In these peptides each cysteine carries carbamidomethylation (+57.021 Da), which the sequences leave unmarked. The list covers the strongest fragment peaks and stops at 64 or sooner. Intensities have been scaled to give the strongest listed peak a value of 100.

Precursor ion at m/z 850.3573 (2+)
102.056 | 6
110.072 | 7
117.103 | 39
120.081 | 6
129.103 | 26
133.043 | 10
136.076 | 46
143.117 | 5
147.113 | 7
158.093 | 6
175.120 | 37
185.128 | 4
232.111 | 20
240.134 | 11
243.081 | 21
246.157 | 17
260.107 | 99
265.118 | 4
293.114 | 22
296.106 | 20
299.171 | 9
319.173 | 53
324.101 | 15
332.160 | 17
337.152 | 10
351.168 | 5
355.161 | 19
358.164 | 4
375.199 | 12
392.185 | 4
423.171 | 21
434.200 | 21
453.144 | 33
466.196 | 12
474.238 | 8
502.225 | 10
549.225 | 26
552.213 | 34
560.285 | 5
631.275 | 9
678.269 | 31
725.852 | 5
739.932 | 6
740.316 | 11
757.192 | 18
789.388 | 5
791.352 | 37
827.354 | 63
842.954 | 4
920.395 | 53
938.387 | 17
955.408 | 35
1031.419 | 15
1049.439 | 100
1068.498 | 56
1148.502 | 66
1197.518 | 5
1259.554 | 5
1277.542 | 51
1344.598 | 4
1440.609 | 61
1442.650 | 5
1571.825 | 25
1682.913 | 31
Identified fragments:
m/z 102.056: immonium E
m/z 133.043: immonium C(cam)
m/z 136.076: immonium Y
m/z 158.093: y1-NH3
m/z 175.120: y1
m/z 232.111: a2
m/z 260.107: b2
m/z 265.118: int(YE-CO)
m/z 293.114: int(YE)
m/z 296.106: int(CY-CO)
m/z 319.173: y3
m/z 324.101: int(CY)
m/z 358.164: int(EVE)
m/z 392.185: int(YEV)
m/z 423.171: b3
m/z 434.200: y4
m/z 453.144: int(CYE)
m/z 549.225: y5
m/z 552.213: b4
m/z 678.269: y6
m/z 791.352: y7
m/z 920.395: y8
m/z 1031.419: y9-H2O
m/z 1049.439: y9
m/z 1148.502: y10
m/z 1259.554: y11-H2O
m/z 1277.542: y11
m/z 1440.609: y12
Assignment: VCYEVEEIEDDGSR
Assignment confidence: 99%
Other contenders: nothing close
Calculated monoisotopic mass: 1698.7043 Da | Mass error: -2.5 ppm | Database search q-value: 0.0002 | Observed mass: 1698.700 Da

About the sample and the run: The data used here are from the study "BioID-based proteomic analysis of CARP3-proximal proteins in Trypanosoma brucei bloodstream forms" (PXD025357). The sample is from Trypanosoma brucei. Recorded for this sample: material: cells; time: bloodstream form. Digestion enzyme: trypsin. The mass spectrometer was Q Exactive. Fragment peaks have been charge-reduced to 1+ wherever their charge could be determined.